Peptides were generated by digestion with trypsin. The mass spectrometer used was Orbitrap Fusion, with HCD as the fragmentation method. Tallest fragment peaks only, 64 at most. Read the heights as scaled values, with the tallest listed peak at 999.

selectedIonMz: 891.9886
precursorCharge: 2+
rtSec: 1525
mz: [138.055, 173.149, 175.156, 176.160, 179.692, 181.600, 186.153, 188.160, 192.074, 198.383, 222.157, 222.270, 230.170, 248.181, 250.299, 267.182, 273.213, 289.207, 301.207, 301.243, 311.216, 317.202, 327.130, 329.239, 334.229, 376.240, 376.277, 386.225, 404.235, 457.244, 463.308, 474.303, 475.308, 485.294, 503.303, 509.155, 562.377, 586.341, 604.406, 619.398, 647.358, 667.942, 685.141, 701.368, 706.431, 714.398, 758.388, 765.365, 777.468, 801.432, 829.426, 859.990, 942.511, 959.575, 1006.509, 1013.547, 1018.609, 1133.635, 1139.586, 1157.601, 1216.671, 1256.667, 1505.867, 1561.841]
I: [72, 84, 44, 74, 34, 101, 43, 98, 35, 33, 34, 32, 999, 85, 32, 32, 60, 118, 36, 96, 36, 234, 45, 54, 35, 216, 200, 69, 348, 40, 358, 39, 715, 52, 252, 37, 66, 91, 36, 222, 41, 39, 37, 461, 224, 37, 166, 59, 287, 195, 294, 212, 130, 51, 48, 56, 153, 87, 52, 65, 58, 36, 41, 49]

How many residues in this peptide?
A total of 14 residues.

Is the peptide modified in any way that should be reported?
Yes, a TMT 6/10/11-plex tag on the N-terminus, oxidation on M4 and a TMT 6/10/11-plex tag on K14.

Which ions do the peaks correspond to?
tag ion = 230.170, a1 = 289.207, b1 = 317.202, a2 = 376.240, y1 = 376.277, b2-H2O = 386.225, b2 = 404.235, y2 = 463.308, a3 = 475.308, b3-H2O = 485.294, b3 = 503.303, y3 = 562.377, b4-CH4SO = 586.341, y4 = 619.398, b5-CH4SO = 701.368, y5 = 706.431, b6-CH4SO = 758.388, b5 = 765.365, y6 = 777.468, b7-CH4SO = 829.426, prec-CH4SO(2+) = 859.990, b8-CH4SO = 942.511, b8 = 1006.509, b9-CH4SO = 1013.547, y9 = 1018.609, y10 = 1133.635, b11-CH4SO = 1157.601, y11-CH4SO = 1216.671, b12-CH4SO = 1256.667

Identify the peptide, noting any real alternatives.
(tmt)-SSVM(ox)DGAIASGVSK(tmt) 99%

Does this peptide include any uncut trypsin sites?
Zero missed sites.